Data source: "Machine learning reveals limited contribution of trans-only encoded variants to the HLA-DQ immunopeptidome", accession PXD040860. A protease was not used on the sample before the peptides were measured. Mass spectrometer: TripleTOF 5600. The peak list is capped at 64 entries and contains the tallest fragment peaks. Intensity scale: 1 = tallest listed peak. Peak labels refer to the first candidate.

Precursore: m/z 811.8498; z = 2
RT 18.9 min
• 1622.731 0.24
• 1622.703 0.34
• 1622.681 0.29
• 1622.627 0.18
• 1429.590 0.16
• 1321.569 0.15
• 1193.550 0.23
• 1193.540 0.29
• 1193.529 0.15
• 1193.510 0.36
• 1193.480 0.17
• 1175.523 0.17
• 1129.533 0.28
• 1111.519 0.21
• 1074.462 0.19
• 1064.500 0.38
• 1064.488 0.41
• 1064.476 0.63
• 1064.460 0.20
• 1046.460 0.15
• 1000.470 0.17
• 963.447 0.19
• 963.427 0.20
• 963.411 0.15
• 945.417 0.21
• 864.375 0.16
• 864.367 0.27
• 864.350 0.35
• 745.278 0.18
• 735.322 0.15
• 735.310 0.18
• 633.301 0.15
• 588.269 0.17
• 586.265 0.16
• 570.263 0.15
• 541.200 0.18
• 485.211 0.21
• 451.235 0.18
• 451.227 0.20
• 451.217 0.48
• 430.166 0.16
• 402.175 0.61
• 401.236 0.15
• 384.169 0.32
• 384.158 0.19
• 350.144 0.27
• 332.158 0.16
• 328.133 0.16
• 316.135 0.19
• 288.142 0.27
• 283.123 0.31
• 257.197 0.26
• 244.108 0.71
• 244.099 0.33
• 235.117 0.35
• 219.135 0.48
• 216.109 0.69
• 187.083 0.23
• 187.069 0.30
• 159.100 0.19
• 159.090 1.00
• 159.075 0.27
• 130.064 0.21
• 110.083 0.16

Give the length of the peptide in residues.
14 residues.

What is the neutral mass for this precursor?
Applying (m/z − 1.00728) × 2 yields 1621.685 Da.

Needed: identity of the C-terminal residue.
T, threonine.

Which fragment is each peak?
283.123 → y2
451.217 → y4
588.269 → y5
735.310 → y6
864.350 → y7
963.427 → y8
1064.476 → y9
1193.510 → y10
187.069 → b2
244.099 → b3
430.166 → b4
570.263 → y5-H2O
945.417 → y8-H2O
1000.470 → y9-CH4SO
1046.460 → y9-H2O
1175.523 → y10-H2O
541.200 → b5-H2O
159.075 → a2
402.175 → a4
1622.681 → parent
332.158 → internal PAY
159.090 → imm. W

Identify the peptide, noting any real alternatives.
GEGWETVEM[Oxidation]HPAYT
Confidence: confident, 99%

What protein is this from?
Nucleobindin-1 (NUCB1, Q02818), residues 330 to 343.

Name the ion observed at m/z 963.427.
m/z 963.427 is assigned as y8, that is, the last 8 residues (VEMHPAYT), charge 1+.

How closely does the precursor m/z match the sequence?
Calc. m/z 811.8432, error +8.1 ppm.

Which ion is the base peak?
What appears at m/z 159.090 is imm. W, namely the immonium ion of tryptophan.